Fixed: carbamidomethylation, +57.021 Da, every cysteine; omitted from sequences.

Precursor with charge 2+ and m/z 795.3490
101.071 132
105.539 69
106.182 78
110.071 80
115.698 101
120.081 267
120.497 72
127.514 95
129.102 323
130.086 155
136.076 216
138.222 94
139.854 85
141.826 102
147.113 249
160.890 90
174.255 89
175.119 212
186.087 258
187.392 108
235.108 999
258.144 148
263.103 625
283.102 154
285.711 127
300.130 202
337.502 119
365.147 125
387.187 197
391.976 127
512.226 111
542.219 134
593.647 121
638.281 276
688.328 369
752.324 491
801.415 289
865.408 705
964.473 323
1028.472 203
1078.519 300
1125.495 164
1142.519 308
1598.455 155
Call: DFGQNYLNSM(ox)QEK, probability 99%
Mods: oxidation on M10
Monoisotopic mass: 1588.6828 Da
Explained intensity: 75%
Peak labels: 101.07 imm(Q) | 120.08 imm(F) | 129.10 y_1-H2O | 130.09 y_1-NH3 | 136.08 imm(Y) | 147.11 y_1 | 186.09 GQ internal | 235.11 a_2 | 258.14 y_2-H2O | 263.10 b_2 | 300.13 GQN internal | 387.19 y_3-NH3 | 638.28 y_5 | 688.33 y_6-CH4SO | 752.32 y_6 | 801.42 y_7-CH4SO | 865.41 y_7 | 964.47 y_8-CH4SO | 1028.47 y_8 | 1078.52 y_9-CH4SO | 1125.50 y_9-NH3 | 1142.52 y_9

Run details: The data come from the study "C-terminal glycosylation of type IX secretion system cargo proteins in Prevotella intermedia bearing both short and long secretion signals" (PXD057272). The sample was prepared from Prevotella intermedia ATCC 25611 = DSM 20706. The peptides result from digestion with trypsin. Which instrument? Orbitrap Fusion Lumos.